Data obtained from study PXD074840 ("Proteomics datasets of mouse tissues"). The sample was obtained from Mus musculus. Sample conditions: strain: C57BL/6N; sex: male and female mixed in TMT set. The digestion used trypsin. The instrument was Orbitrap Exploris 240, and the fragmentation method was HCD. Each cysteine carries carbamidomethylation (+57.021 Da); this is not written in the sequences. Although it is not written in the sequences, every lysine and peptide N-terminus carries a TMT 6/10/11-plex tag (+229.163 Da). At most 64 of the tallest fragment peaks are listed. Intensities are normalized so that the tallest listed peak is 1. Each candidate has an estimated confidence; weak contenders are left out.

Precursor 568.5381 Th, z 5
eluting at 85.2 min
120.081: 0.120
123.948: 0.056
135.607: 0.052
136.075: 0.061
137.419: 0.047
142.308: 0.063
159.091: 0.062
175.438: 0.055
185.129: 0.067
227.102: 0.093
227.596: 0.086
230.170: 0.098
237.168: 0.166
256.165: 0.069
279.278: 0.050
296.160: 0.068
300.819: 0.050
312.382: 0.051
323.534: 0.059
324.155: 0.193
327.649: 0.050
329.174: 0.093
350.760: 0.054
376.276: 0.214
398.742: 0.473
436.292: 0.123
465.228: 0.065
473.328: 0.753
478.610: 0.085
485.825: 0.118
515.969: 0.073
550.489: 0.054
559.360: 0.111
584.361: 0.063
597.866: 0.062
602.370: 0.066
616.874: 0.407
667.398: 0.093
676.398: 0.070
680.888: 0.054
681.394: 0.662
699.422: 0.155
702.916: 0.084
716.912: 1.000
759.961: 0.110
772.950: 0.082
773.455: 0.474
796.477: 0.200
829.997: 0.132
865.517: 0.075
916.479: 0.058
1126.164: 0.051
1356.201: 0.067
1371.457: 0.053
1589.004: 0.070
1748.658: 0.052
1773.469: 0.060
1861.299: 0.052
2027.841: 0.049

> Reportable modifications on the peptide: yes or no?
No modification to report.

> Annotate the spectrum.
imm F at 120.081; int AI at 185.129; int EP at 227.102; tag ion at 230.170; y(2)^2 at 237.168; int LAA at 256.165; int EPP at 324.155; y(1) at 376.276; y(5)^2 at 398.742; b(4)^2 at 436.292; y(2) at 473.328; b(5)^2 at 485.825; b(6)^2 at 559.360; y(3)-H2O at 584.361; y(3) at 602.370; b(7)^2 at 616.874; b(8)^2 at 681.394; y(4) at 699.422; b(9)^2 at 716.912; b(10)^2 at 773.455; y(5) at 796.477; b(11)^2 at 829.997; b(12)^2 at 865.517

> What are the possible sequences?
GLKNVFDEAILAALEPPEPK
Confidence in the match: 0.99

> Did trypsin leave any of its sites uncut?
1 (after K3).

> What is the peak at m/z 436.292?
You are looking at b(4)^2 at m/z 436.292, which corresponds to the first 4 residues (GLKN), charge 2+.

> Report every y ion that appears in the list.
y1, y2, y3, y4 and y5.